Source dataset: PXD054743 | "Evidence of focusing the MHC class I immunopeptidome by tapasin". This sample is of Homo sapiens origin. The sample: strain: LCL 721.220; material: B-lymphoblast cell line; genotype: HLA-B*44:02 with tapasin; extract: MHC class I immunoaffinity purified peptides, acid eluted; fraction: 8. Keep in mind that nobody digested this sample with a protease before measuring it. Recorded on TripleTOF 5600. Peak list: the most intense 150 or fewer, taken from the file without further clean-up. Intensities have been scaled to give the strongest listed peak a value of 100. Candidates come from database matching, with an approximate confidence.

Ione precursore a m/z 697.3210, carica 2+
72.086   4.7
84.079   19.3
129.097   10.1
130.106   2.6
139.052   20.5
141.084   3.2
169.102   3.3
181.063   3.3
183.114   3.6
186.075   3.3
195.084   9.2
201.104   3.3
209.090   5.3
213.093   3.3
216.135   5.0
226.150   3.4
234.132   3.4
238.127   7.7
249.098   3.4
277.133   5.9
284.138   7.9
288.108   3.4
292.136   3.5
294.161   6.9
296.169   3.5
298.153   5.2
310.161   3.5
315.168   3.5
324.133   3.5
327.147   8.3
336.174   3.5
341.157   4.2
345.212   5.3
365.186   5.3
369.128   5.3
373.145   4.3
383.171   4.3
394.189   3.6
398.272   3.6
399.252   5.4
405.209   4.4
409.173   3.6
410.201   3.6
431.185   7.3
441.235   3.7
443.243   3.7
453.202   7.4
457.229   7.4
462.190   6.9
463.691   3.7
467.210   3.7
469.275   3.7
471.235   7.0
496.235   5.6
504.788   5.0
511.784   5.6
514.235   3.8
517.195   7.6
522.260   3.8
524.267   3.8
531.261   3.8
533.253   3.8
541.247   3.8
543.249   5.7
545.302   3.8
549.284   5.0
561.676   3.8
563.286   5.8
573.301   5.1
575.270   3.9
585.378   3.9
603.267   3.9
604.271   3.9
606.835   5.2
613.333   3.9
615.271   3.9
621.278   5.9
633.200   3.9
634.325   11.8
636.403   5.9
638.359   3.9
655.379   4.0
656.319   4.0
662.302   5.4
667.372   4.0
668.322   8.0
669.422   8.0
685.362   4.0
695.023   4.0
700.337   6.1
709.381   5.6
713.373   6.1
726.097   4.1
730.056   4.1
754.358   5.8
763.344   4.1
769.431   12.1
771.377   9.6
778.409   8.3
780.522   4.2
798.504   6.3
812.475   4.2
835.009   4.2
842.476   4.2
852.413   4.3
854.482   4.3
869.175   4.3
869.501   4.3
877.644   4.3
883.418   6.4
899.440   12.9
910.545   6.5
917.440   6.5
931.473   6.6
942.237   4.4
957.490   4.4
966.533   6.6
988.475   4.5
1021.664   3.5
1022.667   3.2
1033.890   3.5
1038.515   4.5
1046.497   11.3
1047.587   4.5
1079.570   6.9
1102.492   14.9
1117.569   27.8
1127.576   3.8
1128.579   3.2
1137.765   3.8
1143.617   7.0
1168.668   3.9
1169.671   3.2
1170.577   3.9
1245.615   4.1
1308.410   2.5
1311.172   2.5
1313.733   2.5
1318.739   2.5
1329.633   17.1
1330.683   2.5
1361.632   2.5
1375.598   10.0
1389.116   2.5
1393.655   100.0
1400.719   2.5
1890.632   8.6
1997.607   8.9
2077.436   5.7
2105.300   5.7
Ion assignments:
634.325: y5
771.377: y6
899.440: y7
1046.497: y8
1102.492: b9
754.358: y6-NH3
615.271: y10-NH3^2+
431.185: b4-CH4SO
543.249: b9-NH3^2+
Assignment: M(+15.99)EAFQHRSVSW (fairly confident, 90%)
Elemental formula: C61H88N18O18S | Cleavages seen: 5 of 10 | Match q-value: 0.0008 | Stretches of unproven order: M1-A3, R7-V9, S10-W11